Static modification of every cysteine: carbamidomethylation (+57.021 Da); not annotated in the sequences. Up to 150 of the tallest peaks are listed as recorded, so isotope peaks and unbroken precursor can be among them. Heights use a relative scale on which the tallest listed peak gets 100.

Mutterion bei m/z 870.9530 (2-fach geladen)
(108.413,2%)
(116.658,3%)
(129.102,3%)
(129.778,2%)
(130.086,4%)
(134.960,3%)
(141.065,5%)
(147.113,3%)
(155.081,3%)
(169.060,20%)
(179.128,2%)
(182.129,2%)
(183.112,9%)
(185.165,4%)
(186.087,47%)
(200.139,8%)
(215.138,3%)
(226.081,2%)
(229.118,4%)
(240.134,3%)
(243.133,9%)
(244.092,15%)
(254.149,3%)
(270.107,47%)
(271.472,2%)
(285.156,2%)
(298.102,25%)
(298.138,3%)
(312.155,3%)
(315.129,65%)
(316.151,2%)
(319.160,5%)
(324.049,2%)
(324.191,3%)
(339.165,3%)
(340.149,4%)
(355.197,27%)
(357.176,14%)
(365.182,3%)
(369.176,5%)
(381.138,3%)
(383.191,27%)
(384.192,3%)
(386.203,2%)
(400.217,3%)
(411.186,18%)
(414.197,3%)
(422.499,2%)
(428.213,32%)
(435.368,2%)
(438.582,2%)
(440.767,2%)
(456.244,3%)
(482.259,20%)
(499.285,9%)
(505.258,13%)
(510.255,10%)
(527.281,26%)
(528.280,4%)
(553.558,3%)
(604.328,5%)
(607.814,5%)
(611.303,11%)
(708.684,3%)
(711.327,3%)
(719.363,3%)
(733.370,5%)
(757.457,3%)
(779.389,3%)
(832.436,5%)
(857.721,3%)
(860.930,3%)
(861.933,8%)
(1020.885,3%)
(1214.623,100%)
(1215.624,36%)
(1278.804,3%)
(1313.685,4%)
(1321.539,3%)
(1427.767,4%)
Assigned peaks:
m/z 1214.62: y(12)
m/z 315.13: b(3)
m/z 270.11: internal PGD
m/z 186.09: b(2)
m/z 1215.62: y(12) iso1
m/z 428.21: b(4)
m/z 383.19: internal PGDI
m/z 527.28: b(5)
m/z 298.10: b(3)-NH3
m/z 482.26: internal PGDIV
m/z 169.06: b(2)-NH3
m/z 411.19: b(4)-NH3
m/z 244.09: internal NE
m/z 357.18: internal NEL
m/z 505.26: y(5)
m/z 611.30: internal PGDIVE
m/z 510.26: b(5)-NH3
m/z 243.13: internal EL
m/z 499.29: a(5)
m/z 319.16: y(3)
m/z 604.33: y(6)
m/z 607.81: y(12)(2+)
m/z 369.18: internal VPGD
m/z 733.37: y(7)
m/z 832.44: y(8)
m/z 1313.69: y(13)
m/z 528.28: b(5) iso1
m/z 130.09: y(1)-NH3
m/z 229.12: internal DI
m/z 147.11: y(1)
m/z 155.08: internal PG
m/z 339.17: internal NEL-H2O
m/z 400.22: y(4)-H2O
m/z 129.10: y(1)-H2O
m/z 456.24: internal NELV
m/z 384.19: internal PGDI iso1
m/z 298.14: internal EVS-H2O
m/z 215.14: internal EL-CO
m/z 254.15: internal VPG
m/z 316.15: internal EVS
m/z 226.08: internal NE-H2O
Top candidate: ANELVPGDIVEVSVGDK
Chance of being right: 0.99
Modified residues: none
Monoisotopic mass: 1739.8941 Da
Precursor mass error: -1.5 ppm
Share of listed intensity explained: 80%
Cleavages seen: 10 of 16
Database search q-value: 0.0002
Protein: Calcium-transporting ATPase (bma-sca-1, A0A0I9R347)
Residues: 145-161
Organism: Brugia malayi

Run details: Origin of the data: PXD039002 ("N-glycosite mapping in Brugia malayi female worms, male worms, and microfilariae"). The biological material was derived from Brugia malayi. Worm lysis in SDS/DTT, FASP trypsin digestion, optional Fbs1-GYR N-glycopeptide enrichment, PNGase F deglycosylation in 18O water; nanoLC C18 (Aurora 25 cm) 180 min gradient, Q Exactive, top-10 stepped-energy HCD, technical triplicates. Sample details: material: whole worms; time: adult female; treatment: PNGase F deglycosylation in 18O water; extract: total tryptic peptides (no enrichment). The proteins were cleaved with trypsin. Fragmentation was carried out by HCD, with Q Exactive as the instrument.